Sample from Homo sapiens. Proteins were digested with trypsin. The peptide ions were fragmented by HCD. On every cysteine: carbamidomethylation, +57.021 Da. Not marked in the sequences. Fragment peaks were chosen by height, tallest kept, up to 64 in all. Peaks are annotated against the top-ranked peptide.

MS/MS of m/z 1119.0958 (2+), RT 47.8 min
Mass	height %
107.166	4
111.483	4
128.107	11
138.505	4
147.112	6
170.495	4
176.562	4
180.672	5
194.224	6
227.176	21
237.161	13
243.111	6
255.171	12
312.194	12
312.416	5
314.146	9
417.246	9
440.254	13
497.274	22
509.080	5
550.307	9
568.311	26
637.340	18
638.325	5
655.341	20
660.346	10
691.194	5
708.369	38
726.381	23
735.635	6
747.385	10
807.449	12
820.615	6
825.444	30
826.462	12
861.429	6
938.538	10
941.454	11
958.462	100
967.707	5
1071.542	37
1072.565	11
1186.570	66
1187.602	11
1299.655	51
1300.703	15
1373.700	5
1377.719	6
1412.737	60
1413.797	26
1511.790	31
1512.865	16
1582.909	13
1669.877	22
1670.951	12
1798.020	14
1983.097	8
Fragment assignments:
- y1 +K, 147.112
- y4 +AQA, 417.246
- y10, 958.462
- y11 +L, 1071.542
- y12 +D, 1186.570
- y13 +L, 1299.655
- y14 +L, 1412.737
- y15 +V, 1511.790
- y17 +SA, 1669.877
- b2 +[+42.0106]-LV, 255.171
- b3 +G, 312.194
- b4 +Q, 440.254
- b5 +G, 497.274
- b6 +A, 568.311
- b7 +S, 655.341
- b8 +A, 726.381
- b9 +V, 825.444
- b10 +L, 938.538
- b2-H2O, 237.161
- b6-H2O, 550.307
- b7-H2O, 637.340
- b7-NH3, 638.325
- b8-H2O, 708.369
- b9-H2O, 807.449
- a1, 128.107
- a2, 227.176
- GQG internal, 243.111
- GQGA internal, 314.146
Best hit: [+42.0106]-LVGQGASAVLLDLPNSGGEAQAK
Assignment confidence: very strong, 99%
Theoretical neutral mass: 2236.1699 Da; Mass error: +3.2 ppm; Bonds covered: 14 of 22; Protein match: 3-hydroxyacyl-CoA dehydrogenase type-2 (HSD17B10, Q99714); Position in protein: 30-52